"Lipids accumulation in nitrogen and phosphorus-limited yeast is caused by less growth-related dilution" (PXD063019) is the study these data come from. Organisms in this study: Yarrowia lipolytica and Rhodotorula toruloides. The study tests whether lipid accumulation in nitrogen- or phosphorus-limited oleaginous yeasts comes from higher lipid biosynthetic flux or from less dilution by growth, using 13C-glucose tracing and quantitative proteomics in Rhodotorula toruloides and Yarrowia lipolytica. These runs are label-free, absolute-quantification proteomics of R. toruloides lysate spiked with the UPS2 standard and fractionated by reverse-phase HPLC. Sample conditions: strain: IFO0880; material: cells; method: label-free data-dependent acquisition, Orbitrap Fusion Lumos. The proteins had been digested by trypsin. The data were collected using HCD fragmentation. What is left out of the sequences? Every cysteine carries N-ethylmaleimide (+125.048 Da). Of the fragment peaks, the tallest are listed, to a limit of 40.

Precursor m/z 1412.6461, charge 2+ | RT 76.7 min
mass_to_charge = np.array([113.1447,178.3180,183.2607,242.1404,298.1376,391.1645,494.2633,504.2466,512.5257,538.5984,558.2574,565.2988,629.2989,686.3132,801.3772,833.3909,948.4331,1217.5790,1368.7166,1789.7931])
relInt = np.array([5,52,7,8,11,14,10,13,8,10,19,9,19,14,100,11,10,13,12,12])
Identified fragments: y4 at 391.1645; y5 +L at 504.2466; y8 +PAE at 801.3772; y9 +F at 948.4331; b16 at 1789.7931; b22 2+ at 1217.5790; y7-H2O at 686.3132; internal PAE at 298.1376; internal PAELM[+15.9949] at 558.2574
Best candidate: IAYSVAGQQHQDQTDFSFPAELM[+15.9949]AGP
Match probability: 0.60
Measured neutral mass: 2823.278 Da